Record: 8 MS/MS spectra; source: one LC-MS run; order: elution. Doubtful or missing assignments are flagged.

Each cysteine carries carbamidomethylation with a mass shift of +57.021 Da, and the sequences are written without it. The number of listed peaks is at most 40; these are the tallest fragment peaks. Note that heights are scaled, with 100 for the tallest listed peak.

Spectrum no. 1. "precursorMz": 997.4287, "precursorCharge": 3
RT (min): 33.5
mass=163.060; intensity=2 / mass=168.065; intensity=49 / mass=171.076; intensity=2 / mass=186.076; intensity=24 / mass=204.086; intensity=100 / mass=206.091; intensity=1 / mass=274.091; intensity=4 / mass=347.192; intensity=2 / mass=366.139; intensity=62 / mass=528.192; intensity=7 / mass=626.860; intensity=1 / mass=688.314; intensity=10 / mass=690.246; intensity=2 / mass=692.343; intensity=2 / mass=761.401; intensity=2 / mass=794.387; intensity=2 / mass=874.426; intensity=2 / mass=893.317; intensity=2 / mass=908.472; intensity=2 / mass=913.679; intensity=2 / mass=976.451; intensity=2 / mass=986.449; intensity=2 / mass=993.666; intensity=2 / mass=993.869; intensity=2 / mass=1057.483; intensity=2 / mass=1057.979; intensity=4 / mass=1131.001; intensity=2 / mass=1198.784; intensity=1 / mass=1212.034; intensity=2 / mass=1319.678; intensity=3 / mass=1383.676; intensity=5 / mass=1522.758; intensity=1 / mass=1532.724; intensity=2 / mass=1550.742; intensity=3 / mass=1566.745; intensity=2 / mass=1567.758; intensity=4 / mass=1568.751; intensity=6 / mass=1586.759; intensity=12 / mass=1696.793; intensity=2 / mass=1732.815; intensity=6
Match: NM(ox)TLFSDLVAEK with an N-glycan of about 1607 Da, composition not settled
Posterior probability: 90%
Not ruled out: none
Interpreted peaks:
mass=163.060; intensity=2; label=unknown / mass=168.065; intensity=49; label=oxonium HexNAc-2H2O / mass=171.076; intensity=2; label=unknown / mass=186.076; intensity=24; label=oxonium HexNAc-H2O / mass=204.086; intensity=100; label=oxonium HexNAc / mass=206.091; intensity=1; label=unknown / mass=274.091; intensity=4; label=unknown / mass=347.192; intensity=2; label=y3 / mass=366.139; intensity=62; label=oxonium HexHexNAc / mass=528.192; intensity=7; label=oxonium Hex2HexNAc / mass=626.860; intensity=1; label=unknown / mass=688.314; intensity=10; label=unknown / mass=690.246; intensity=2; label=unknown / mass=692.343; intensity=2; label=Y0++ / mass=761.401; intensity=2; label=y7 / mass=794.387; intensity=2; label=unknown / mass=874.426; intensity=2; label=b8-CH4SO / mass=893.317; intensity=2; label=unknown / mass=908.472; intensity=2; label=y8 / mass=913.679; intensity=2; label=unknown / mass=976.451; intensity=2; label=Y3++ / mass=986.449; intensity=2; label=unknown / mass=993.666; intensity=2; label=unknown / mass=993.869; intensity=2; label=unknown / mass=1057.483; intensity=2; label=Y4++ / mass=1057.979; intensity=4; label=Y4++ isotope / mass=1131.001; intensity=2; label=unknown / mass=1198.784; intensity=1; label=unknown / mass=1212.034; intensity=2; label=unknown / mass=1319.678; intensity=3; label=unknown / mass=1383.676; intensity=5; label=Y0 / mass=1522.758; intensity=1; label=unknown / mass=1532.724; intensity=2; label=unknown / mass=1550.742; intensity=3; label=unknown / mass=1566.745; intensity=2; label=unknown / mass=1567.758; intensity=4; label=unknown / mass=1568.751; intensity=6; label=unknown / mass=1586.759; intensity=12; label=Y1 / mass=1696.793; intensity=2; label=unknown / mass=1732.815; intensity=6; label=Y1+Fuc

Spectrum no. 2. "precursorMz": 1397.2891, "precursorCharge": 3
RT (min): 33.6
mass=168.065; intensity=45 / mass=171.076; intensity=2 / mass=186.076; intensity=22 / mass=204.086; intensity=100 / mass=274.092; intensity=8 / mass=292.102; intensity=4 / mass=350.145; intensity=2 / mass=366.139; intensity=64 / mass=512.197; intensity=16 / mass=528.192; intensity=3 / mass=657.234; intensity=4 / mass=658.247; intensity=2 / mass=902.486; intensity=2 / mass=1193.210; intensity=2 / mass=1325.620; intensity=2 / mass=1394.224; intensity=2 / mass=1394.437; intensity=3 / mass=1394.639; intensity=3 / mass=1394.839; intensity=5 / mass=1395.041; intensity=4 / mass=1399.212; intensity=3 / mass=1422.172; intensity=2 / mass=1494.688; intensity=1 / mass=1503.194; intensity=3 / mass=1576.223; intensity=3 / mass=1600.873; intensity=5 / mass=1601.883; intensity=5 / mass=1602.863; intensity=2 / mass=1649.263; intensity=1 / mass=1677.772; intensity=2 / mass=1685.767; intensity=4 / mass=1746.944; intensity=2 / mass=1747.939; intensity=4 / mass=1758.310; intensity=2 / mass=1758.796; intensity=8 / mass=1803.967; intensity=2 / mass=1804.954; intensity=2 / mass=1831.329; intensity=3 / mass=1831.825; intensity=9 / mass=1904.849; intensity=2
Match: no peptide assigned

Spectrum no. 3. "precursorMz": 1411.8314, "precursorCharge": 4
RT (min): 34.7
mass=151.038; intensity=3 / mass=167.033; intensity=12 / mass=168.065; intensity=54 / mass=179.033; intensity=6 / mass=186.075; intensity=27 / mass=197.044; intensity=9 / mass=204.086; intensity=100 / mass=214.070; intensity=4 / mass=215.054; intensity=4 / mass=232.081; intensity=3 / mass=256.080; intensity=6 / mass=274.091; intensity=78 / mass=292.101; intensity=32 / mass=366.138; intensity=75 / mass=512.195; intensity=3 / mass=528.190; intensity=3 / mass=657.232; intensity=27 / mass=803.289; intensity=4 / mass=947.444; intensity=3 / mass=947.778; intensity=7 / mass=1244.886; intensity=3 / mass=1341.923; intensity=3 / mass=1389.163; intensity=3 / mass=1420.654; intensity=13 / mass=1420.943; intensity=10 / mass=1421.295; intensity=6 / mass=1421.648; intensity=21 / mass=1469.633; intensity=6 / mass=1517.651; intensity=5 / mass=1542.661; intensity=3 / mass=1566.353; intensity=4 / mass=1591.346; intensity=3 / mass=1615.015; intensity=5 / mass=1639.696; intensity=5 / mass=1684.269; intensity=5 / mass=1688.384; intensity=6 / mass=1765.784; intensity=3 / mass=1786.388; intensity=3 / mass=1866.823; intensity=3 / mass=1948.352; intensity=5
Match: unidentified

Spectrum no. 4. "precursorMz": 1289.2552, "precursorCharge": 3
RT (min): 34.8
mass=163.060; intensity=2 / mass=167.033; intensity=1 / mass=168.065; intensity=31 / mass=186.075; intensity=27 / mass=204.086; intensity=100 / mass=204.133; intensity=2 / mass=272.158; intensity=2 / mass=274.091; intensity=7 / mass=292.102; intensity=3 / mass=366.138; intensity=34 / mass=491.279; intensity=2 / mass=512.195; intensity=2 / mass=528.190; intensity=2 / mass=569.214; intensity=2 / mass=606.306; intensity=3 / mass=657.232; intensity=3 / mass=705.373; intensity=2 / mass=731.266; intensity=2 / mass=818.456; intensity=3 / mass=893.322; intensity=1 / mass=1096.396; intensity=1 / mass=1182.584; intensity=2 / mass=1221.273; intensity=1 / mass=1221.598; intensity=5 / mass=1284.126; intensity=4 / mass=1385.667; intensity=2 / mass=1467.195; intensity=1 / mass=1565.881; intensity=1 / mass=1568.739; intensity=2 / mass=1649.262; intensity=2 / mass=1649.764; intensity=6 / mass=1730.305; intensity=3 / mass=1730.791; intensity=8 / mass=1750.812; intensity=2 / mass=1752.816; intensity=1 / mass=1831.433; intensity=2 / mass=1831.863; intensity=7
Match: GLTLQNSQWM(ox)NGTVIVDSTVGK plus an N-glycan near 1502 Da; its composition is open
Posterior probability: 90%
Not ruled out: none
Interpreted peaks:
mass=163.060; intensity=2; label=unknown / mass=167.033; intensity=1; label=unknown / mass=168.065; intensity=31; label=oxonium HexNAc-2H2O / mass=186.075; intensity=27; label=oxonium HexNAc-H2O / mass=204.086; intensity=100; label=oxonium HexNAc / mass=204.133; intensity=2; label=y2 / mass=272.158; intensity=2; label=b3 / mass=274.091; intensity=7; label=unknown / mass=292.102; intensity=3; label=unknown / mass=366.138; intensity=34; label=oxonium HexHexNAc / mass=491.279; intensity=2; label=y5 / mass=512.195; intensity=2; label=unknown / mass=528.190; intensity=2; label=oxonium Hex2HexNAc / mass=569.214; intensity=2; label=unknown / mass=606.306; intensity=3; label=y6 / mass=657.232; intensity=3; label=unknown / mass=705.373; intensity=2; label=y7 / mass=731.266; intensity=2; label=unknown / mass=818.456; intensity=3; label=y8 / mass=893.322; intensity=1; label=unknown / mass=1096.396; intensity=1; label=unknown / mass=1182.584; intensity=2; label=Y0++ / mass=1221.273; intensity=1; label=unknown / mass=1221.598; intensity=5; label=unknown / mass=1284.126; intensity=4; label=Y1++ / mass=1385.667; intensity=2; label=Y2++ / mass=1467.195; intensity=1; label=unknown / mass=1565.881; intensity=1; label=unknown / mass=1568.739; intensity=2; label=unknown / mass=1649.262; intensity=2; label=unknown / mass=1649.764; intensity=6; label=unknown / mass=1730.305; intensity=3; label=unknown / mass=1730.791; intensity=8; label=unknown / mass=1750.812; intensity=2; label=unknown / mass=1752.816; intensity=1; label=unknown / mass=1831.433; intensity=2; label=unknown / mass=1831.863; intensity=7; label=unknown

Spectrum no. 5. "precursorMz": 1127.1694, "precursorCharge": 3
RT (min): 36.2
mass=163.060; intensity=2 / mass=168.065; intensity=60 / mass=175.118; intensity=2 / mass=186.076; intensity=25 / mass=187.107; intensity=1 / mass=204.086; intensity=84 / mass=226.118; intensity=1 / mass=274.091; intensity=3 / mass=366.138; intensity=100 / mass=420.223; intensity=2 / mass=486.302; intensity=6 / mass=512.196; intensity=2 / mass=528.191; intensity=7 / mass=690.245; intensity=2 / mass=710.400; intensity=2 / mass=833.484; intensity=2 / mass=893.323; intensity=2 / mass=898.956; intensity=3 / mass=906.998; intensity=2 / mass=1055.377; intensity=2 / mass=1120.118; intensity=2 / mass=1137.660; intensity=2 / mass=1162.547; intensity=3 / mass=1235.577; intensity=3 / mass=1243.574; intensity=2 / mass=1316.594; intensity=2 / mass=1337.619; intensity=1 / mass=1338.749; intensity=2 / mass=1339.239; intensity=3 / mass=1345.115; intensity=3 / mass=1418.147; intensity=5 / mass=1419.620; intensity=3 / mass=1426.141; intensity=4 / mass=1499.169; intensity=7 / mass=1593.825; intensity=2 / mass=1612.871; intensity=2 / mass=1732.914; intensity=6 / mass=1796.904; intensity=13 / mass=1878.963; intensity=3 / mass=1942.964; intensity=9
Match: M(ox)IENGSLSFLPTLR plus an N-glycan near 1785 Da; its composition is open, taking the precursor as the M+1 isotope peak
Posterior probability: 90%
Not ruled out: none
Interpreted peaks:
mass=163.060; intensity=2; label=unknown / mass=168.065; intensity=60; label=oxonium HexNAc-2H2O / mass=175.118; intensity=2; label=y1 / mass=186.076; intensity=25; label=oxonium HexNAc-H2O / mass=187.107; intensity=1; label=unknown / mass=204.086; intensity=84; label=oxonium HexNAc / mass=226.118; intensity=1; label=unknown / mass=274.091; intensity=3; label=unknown / mass=366.138; intensity=100; label=oxonium HexHexNAc / mass=420.223; intensity=2; label=unknown / mass=486.302; intensity=6; label=y4 / mass=512.196; intensity=2; label=unknown / mass=528.191; intensity=7; label=oxonium Hex2HexNAc / mass=690.245; intensity=2; label=unknown / mass=710.400; intensity=2; label=unknown / mass=833.484; intensity=2; label=y7 / mass=893.323; intensity=2; label=unknown / mass=898.956; intensity=3; label=Y1++ / mass=906.998; intensity=2; label=unknown / mass=1055.377; intensity=2; label=unknown / mass=1120.118; intensity=2; label=unknown / mass=1137.660; intensity=2; label=unknown / mass=1162.547; intensity=3; label=Y4++ / mass=1235.577; intensity=3; label=unknown / mass=1243.574; intensity=2; label=Y5++ / mass=1316.594; intensity=2; label=unknown / mass=1337.619; intensity=1; label=unknown / mass=1338.749; intensity=2; label=unknown / mass=1339.239; intensity=3; label=unknown / mass=1345.115; intensity=3; label=unknown / mass=1418.147; intensity=5; label=unknown / mass=1419.620; intensity=3; label=unknown / mass=1426.141; intensity=4; label=unknown / mass=1499.169; intensity=7; label=unknown / mass=1593.825; intensity=2; label=Y0 / mass=1612.871; intensity=2; label=unknown / mass=1732.914; intensity=6; label=unknown / mass=1796.904; intensity=13; label=Y1 / mass=1878.963; intensity=3; label=unknown / mass=1942.964; intensity=9; label=unknown

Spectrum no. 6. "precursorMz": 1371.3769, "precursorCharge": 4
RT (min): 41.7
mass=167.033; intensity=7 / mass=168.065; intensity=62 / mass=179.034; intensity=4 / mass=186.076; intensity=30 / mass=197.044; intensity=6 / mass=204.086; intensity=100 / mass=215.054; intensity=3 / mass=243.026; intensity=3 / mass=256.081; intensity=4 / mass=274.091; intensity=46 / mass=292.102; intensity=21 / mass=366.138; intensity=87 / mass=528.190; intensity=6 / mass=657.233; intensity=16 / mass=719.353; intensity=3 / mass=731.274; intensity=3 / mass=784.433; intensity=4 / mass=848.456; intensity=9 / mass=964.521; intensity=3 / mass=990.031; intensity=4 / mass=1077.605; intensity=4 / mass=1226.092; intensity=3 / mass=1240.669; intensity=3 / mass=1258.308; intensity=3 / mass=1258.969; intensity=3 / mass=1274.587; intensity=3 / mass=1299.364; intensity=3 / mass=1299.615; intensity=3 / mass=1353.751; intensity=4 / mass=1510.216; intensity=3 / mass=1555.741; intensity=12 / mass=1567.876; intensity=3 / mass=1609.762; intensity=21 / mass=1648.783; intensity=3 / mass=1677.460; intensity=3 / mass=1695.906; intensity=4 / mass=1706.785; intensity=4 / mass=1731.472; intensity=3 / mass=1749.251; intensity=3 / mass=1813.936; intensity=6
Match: no reliable match

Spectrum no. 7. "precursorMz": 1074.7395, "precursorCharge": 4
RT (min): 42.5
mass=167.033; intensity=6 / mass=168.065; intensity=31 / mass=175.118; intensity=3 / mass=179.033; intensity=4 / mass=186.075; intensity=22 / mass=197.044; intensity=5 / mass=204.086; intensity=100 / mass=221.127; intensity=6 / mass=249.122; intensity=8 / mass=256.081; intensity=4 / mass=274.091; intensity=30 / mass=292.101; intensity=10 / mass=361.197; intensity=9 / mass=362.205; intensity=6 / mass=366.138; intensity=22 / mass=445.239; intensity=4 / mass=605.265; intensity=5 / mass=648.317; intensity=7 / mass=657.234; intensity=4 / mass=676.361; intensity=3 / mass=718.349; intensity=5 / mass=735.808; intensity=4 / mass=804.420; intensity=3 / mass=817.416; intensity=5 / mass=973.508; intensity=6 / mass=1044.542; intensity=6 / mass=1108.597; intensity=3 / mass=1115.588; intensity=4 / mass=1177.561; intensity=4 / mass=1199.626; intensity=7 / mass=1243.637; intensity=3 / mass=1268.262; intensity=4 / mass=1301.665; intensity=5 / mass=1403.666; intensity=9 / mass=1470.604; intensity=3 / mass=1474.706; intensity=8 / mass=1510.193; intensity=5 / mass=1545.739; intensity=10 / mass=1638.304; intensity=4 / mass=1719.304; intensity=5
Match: no confident match

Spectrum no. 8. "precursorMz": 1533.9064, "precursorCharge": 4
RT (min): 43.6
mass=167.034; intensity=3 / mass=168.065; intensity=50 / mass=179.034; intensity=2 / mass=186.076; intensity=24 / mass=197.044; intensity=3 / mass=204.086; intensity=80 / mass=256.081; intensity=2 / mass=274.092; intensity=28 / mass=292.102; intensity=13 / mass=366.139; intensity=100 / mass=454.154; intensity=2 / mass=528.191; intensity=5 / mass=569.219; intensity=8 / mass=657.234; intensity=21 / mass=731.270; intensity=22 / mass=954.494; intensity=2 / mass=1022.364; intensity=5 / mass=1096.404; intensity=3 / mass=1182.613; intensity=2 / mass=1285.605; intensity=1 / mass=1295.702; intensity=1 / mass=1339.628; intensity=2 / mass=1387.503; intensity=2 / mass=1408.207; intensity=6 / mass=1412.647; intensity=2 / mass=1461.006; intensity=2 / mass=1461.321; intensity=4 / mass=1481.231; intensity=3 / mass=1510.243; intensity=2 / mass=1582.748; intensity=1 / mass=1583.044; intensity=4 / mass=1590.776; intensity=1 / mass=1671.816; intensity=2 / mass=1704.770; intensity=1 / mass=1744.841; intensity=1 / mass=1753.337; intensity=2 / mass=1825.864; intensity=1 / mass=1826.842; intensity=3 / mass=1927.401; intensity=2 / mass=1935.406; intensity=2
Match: none found

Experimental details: The protease used was trypsin. Fragmented using HCD.